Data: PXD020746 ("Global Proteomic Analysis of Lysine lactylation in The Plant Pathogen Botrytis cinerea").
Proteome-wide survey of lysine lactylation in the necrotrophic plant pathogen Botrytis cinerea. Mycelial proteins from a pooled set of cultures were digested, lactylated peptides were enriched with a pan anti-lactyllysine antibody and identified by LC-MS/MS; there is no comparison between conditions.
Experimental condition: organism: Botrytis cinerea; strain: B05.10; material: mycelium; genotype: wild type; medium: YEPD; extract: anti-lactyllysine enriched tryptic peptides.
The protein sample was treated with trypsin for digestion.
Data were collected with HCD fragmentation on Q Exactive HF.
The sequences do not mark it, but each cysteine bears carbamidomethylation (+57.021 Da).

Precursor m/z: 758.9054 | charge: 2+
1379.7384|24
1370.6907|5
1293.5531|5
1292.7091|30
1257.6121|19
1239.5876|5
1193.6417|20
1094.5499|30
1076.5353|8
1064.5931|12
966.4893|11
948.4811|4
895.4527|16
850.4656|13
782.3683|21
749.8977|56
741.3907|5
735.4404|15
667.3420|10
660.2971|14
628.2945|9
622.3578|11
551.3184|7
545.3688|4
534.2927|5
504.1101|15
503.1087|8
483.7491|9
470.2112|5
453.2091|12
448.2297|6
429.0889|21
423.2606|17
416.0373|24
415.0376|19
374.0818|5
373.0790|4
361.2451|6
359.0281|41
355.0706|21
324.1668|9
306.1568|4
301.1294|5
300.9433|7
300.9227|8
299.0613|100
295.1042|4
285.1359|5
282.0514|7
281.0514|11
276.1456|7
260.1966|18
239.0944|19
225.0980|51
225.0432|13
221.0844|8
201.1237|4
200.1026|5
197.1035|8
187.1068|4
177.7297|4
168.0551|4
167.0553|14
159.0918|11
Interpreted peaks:
  749.90 precursor-H2O^2
  225.10 b2
  1292.71 y10
  1094.55 b9
  1379.74 y11
  782.37 b6
  1193.64 y9
  1257.61 b10
  260.20 y2
  423.26 y3
  895.45 b7
  735.44 y6
  850.47 y7
  1064.59 y8
  453.21 b4
  622.36 y5
  966.49 b8
  667.34 b5
  324.17 b3
  483.75 b8^2
  197.10 a2
  1076.54 b9-H2O
  551.32 y4
  448.23 b7^2
  1370.69 b11
  200.10 internal-AQ
  534.29 y4-NH3
  948.48 b8-H2O
  187.11 internal-SV
  306.16 b3-H2O
Best match: HSVEK(hib)DIAQYIK, probability 90%
Chemical formula: C68H109N17O22; Calculated monoisotopic mass: 1515.7933 Da; Precursor error: +1.9 ppm; Order not fixed by the main ion series: none